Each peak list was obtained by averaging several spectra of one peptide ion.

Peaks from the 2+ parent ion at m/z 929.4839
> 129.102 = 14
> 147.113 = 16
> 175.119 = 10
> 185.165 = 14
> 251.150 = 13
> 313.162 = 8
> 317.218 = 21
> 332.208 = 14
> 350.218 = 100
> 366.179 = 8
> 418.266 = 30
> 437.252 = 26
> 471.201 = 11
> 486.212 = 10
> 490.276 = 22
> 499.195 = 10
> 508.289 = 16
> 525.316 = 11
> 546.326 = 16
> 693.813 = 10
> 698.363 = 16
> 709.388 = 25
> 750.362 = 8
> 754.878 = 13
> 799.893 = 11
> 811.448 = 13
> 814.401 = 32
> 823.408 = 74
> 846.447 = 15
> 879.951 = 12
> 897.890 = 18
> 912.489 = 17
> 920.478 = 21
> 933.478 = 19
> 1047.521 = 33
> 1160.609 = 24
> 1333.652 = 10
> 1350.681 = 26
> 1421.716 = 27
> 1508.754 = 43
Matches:
* VLHSAW[Trp->Kynurenin]LNSHYQTGLK (0.99)
Calculated mass: 1856.9533 Da
Cleavages seen: 15 of 15
Organism: Escherichia coli
Explained peaks:
350.218 → b3
823.408 → y14++
1508.754 → y13
1047.521 → y9
814.401 → y14-H2O++
418.266 → y4
1421.716 → y12
437.252 → b4
1350.681 → y11
709.388 → y6
1160.609 → y10
490.276 → b5-H2O
920.478 → precursor-H2O++
317.218 → y3
933.478 → y8
698.363 → b6
546.326 → y5
508.289 → b5
147.113 → y1
846.447 → y7
332.208 → b3-H2O
185.165 → a2
129.102 → y1-H2O
251.150 → internal LH
754.878 → y13++
811.448 → b7
879.951 → y15++
799.893 → b14++
486.212 → internal HSAW[Trp->Kynurenin]
1333.652 → y11-NH3

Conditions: Source organism: Escherichia coli. MS/MS fragmentation: HCD.